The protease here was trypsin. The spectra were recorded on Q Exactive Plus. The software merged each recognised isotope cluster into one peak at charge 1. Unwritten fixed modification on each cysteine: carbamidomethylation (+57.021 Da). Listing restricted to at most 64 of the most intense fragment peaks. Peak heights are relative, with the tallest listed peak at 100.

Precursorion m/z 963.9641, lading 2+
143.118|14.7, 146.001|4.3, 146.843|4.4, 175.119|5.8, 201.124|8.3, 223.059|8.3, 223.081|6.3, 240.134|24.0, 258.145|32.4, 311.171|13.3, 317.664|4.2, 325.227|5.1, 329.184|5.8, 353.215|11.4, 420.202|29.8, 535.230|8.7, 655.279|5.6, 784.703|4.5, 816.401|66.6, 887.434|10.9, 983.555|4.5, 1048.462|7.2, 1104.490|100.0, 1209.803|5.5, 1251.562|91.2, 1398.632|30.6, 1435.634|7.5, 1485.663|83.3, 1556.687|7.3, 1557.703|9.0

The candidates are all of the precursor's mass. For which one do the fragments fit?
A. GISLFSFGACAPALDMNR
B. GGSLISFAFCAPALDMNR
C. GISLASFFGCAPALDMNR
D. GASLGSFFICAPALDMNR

C - GISLASFFGCAPALDMNR. Looking at matched b and y ions, we get 7 for A, 5 for B, 11 for C and 6 for D.

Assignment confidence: 0.99
Ions assigned: 143.118 a2+; 175.119 y1+; 201.124 int(IS); 240.134 b3-H2O+; 258.145 b3+; 353.215 b4-H2O+; 420.202 y3+; 535.230 y4+; 816.401 y7+; 887.434 y8+; 1104.490 y10+; 1251.562 y11+; 1398.632 y12+; 1485.663 y13+; 1556.687 y14+; 1557.703 y14+ 13C